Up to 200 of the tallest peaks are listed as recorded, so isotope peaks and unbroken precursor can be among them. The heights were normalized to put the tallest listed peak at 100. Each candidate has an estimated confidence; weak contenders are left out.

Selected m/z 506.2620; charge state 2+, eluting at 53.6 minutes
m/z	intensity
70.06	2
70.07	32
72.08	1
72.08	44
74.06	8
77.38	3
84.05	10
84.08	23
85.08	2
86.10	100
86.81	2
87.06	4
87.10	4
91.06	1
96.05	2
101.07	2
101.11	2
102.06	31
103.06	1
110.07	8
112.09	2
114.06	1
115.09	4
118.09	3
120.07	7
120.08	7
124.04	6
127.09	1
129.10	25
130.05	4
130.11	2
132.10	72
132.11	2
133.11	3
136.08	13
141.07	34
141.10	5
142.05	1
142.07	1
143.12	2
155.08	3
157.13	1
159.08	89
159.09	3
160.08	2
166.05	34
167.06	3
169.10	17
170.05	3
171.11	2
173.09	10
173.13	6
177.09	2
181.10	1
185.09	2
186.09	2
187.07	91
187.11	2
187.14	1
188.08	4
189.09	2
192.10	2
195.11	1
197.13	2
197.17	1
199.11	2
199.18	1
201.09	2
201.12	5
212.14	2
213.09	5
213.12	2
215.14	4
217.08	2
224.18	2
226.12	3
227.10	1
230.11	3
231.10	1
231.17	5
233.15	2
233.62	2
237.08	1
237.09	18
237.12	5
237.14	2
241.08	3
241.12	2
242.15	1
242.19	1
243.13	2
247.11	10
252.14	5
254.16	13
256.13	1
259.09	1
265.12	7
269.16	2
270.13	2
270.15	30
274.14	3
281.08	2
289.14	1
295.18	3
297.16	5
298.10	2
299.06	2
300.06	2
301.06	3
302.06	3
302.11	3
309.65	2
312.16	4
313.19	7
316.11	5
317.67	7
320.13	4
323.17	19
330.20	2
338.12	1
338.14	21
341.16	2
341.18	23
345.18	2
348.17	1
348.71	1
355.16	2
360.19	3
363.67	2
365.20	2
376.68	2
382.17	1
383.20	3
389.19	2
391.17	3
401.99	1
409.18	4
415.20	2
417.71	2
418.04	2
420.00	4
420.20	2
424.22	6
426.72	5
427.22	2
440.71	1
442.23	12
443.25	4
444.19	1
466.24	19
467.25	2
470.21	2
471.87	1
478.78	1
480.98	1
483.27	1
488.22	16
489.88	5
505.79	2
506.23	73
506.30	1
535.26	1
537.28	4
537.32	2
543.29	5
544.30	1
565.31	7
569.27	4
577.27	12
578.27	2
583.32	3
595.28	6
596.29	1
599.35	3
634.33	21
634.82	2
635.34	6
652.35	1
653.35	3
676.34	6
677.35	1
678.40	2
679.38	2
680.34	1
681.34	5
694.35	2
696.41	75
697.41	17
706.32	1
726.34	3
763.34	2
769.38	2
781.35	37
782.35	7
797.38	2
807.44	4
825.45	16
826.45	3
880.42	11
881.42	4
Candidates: {"GEEPRPDVL": "very strong"}
Elemental formula: C43H70N12O16
Monoisotopic mass: 1010.5033 Da
Error: +6.1 ppm
Share of listed intensity explained: 50%
Bonds covered: 6 of 8
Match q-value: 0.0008
From protein: RNA exonuclease 1 homolog (REXO1, Q8N1G1)
Residues: 78-86
Species: Homo sapiens
Measured neutral mass: 1010.509 Da
Residues whose order the peaks leave open: G1-E2, P6-D7
Marked peaks: imm P (70.07), imm V (72.08), imm E-H2O (84.05), imm L/I (86.10), imm L/I isotope (87.10), imm E (102.06), imm E isotope (103.06), imm R-NH3 (112.09), y1 (132.10), y1 isotope (133.11), a2 (159.08), a2 isotope (160.08), int(PD-CO) (185.09), b2 (187.07), b2 isotope (188.08), int(EP-CO) (199.11), int(PD) (213.09), int(EP) (227.10), int(EE-CO) (231.10), y2 (231.17), int(EE-H2O) (241.08), int(PR) (254.16), int(EE) (259.09), b3-H2O (298.10), int(PDV) (312.16), b3 (316.11), y6++ (348.71), int(EPR-H2O) (365.20), b7-H2O++ (382.17), int(EPR) (383.20), b8++ (440.71), y4 (443.25), int(PRPD) (466.24), int(PRPD) isotope (467.25), int(PRPDV) (565.31), b5 (569.27), y5 (599.35), y6-H2O (678.40), y6-NH3 (679.38), y6 (696.41), y6 isotope (697.41), b7-H2O (763.34), b7 (781.35), b7 isotope (782.35), y7-H2O (807.44), y7 (825.45), y7 isotope (826.45), b8 (880.42), b8 isotope (881.42)

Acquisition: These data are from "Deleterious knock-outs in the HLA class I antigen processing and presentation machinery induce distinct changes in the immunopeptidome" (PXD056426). The sample analysed here came from Homo sapiens. Recorded for this sample: strain: HAP1; material: cultured cells; extract: HLA class I immunopeptides (W6/32 immunoprecipitation). Proteolytic digestion was not part of the sample preparation. The measurements used Q Exactive HF as the mass spectrometer and HCD for fragmentation.